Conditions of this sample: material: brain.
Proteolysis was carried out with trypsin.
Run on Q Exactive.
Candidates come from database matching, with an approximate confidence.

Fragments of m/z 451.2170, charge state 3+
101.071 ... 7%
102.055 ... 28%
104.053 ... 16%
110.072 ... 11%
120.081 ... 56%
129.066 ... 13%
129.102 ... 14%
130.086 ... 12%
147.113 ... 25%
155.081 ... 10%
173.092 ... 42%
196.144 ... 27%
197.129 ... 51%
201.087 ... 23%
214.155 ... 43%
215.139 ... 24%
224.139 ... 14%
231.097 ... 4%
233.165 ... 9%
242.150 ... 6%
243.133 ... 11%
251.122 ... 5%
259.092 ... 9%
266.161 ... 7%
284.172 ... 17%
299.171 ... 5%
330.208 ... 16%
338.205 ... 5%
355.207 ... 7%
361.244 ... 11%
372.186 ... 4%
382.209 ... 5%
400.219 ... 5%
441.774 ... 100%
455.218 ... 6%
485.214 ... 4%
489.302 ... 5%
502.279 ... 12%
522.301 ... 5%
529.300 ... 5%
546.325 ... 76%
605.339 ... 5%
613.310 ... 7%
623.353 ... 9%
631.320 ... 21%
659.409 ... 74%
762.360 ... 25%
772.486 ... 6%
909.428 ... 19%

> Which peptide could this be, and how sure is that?
AEELFMEFAHK
Certainty: confident
Close rivals: nothing close

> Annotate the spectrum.
147.113 [y1]; 284.172 [y2]; 355.207 [y3]; 502.279 [y4]; 631.320 [y5]; 762.360 [y6]; 909.428 [y7]; 455.218 [y7(2+)]; 201.087 [b2]; 129.102 [y1-H2O]; 130.086 [y1-NH3]; 266.161 [y2-H2O]; 613.310 [y5-H2O]; 173.092 [a2]; 485.214 [internal EFAH]; 102.055 [imm. E]; 104.053 [imm. M]; 110.072 [imm. H]; 120.081 [imm. F]